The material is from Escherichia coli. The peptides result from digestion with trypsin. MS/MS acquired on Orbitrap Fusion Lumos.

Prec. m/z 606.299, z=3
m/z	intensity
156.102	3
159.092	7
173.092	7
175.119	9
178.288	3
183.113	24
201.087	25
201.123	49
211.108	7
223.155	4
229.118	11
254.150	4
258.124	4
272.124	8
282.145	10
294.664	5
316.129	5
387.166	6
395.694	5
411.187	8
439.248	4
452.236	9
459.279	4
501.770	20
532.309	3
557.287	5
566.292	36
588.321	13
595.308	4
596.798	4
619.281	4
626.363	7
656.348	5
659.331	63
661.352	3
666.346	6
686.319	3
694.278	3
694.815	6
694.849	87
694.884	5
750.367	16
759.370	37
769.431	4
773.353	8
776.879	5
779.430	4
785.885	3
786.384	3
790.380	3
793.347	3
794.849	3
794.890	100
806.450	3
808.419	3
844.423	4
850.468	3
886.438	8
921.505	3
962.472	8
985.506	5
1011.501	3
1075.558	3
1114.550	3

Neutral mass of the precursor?
Subtract 1.00728 from the m/z and multiply the result by 3: 1815.875 Da.

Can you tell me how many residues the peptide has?
15 residues in total.

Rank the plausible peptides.
* EVAEAWEVLSDEQRR | 99%

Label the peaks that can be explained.
W immonium (159.09); int(AE-28) (173.09); y1 (175.12); int(AE) (201.09); a2 (201.12); b2-18 (211.11); b2 (229.12); int(AW) (258.12); int(AEA) (272.12); b3-18 (282.15); y4^2 (294.66); int(WE) (316.13); int(EAW) (387.17); y6^2 (395.69); b4-18 (411.19); y7^2 (452.24); y3 (459.28); y8^2 (501.77); y9-18^2 (557.29); y9^2 (566.29); y4 (588.32); y10^2 (659.33); b6 (686.32); y11^2 (694.85); y12-18^2 (750.37); y12^2 (759.37); y6-17 (773.35); y13-18^2 (785.89); y13-17^2 (786.38); y6 (790.38); y13^2 (794.89); y14^2 (844.42); y7-17 (886.44); y8-17 (985.51); b10 (1114.55)

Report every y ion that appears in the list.
y1, y3, y4, y6, y7, y8, y9, y10, y11, y12, y13 and y14.

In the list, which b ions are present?
b2, b6 and b10.